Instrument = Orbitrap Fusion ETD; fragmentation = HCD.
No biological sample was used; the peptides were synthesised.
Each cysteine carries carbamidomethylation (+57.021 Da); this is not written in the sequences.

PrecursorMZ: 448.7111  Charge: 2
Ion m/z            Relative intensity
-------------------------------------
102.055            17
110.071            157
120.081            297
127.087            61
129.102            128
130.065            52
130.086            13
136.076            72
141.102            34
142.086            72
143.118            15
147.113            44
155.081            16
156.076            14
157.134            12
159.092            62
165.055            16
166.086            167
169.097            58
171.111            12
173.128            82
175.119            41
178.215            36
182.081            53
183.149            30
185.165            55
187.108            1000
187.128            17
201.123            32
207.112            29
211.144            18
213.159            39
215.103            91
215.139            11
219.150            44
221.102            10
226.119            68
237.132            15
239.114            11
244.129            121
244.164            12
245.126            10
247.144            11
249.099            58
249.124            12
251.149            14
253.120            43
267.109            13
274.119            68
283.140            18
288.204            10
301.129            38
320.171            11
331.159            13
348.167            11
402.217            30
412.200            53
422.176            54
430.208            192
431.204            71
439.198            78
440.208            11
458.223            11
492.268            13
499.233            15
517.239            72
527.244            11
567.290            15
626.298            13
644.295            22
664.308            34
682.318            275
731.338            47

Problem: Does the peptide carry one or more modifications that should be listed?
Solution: No modification to report.

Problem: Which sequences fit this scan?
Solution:
#1 DVDKWSF (confidence 99%)

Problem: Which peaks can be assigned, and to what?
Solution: 120.081 immonium F | 159.092 immonium W | 166.086 y1 | 187.108 a2 | 215.103 b2 | 221.102 b4-NH3²⁺ | 244.129 int DK | 253.120 y2 | 274.119 int WS | 402.217 int KWS | 430.208 int DKW | 431.204 int DKW 13C | 439.198 y3 | 440.208 y3 13C | 458.223 b4 | 517.239 int DKWS | 567.290 y4 | 626.298 b5-H2O | 644.295 b5 | 664.308 y5-H2O | 682.318 y5 | 731.338 b6